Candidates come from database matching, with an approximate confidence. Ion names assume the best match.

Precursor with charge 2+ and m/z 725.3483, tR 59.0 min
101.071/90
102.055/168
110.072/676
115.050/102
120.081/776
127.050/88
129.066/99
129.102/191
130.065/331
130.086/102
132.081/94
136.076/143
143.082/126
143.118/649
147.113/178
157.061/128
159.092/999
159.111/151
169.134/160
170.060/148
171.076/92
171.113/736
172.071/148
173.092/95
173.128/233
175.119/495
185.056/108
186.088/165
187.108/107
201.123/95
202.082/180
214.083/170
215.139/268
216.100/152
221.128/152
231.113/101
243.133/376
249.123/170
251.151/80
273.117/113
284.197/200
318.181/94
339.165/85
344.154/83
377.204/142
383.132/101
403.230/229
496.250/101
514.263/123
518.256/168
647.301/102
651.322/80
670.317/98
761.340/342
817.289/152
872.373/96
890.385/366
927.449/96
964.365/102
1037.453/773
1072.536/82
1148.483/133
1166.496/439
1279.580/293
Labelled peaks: y1 +R at 175.12; y3 +ID at 403.23; y4 +D at 518.26; y5 +E at 647.30; y6 +N at 761.34; y7 +E at 890.39; y8 +F at 1037.45; y9 +E at 1166.50; y10 +L at 1279.58; b2 +AV at 171.11; b3 +L at 284.20; y2-NH3 at 273.12; y7-H2O at 872.37; y9-H2O at 1148.48; a2 at 143.12; int(LE-CO) at 215.14; int(LE) at 243.13; immonium E at 102.06; immonium F at 120.08
Matches:
1. AVLEFENEDIDR, 99%
Modifications: none; Molecular formula: C62H96N16O24; Share of listed intensity explained: 48%; Bond coverage: 9 of 11; Source protein: Replication factor C subunit 1 (Gnf1, P35600); Protein's organism: Drosophila melanogaster; Order taken from the database: A1-V2, I10-D11

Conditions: The sample was prepared from Drosophila melanogaster. The digestion used trypsin. Instrument: Q Exactive (fragmentation by HCD).